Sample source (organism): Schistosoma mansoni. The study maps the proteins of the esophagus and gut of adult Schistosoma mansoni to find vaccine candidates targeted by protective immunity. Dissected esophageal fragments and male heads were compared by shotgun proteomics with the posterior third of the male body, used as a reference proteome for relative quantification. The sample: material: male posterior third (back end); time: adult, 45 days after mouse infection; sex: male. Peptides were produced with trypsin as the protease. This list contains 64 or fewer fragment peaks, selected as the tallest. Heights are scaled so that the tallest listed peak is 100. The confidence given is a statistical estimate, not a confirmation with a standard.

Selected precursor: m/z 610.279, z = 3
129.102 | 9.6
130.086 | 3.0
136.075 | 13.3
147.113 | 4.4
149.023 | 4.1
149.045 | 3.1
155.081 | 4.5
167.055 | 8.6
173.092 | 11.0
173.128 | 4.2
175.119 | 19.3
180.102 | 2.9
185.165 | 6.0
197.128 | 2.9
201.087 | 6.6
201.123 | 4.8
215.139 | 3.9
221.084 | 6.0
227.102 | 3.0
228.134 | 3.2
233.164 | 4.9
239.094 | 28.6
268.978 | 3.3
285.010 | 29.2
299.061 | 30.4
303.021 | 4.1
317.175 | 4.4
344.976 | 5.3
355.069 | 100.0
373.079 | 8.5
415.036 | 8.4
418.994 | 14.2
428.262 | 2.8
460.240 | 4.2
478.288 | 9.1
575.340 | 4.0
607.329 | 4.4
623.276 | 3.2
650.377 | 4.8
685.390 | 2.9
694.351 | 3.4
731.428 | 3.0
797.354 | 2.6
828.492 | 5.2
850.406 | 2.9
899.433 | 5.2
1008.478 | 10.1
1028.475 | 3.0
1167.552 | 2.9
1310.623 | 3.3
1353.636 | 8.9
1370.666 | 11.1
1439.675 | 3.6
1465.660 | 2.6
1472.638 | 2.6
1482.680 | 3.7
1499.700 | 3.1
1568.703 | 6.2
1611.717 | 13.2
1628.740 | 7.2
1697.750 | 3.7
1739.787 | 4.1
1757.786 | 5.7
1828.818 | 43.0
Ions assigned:
175.119,y1 +R
478.288,y3 +FR
607.329,y4 +E
899.433,y6 +YE
1028.475,y7 +E
1370.666,y9 +WR
1499.700,y10 +E
1628.740,y11 +E
1757.786,y12 +E
201.087,b2 +AE
1167.552,y8-NH3
1353.636,y9-NH3
1482.680,y10-NH3
1611.717,y11-NH3
1739.787,y12-H2O
173.092,a2
1828.818,p
136.075,Imm-Y
Leading candidate: AEEEWREYEEFRR
Match confidence: near certain
Also possible: none close
Calculated mass: 1827.8176 Da
Share of listed intensity explained: 31%
Bond coverage: 9 of 12
Measured neutral mass: 1827.815 Da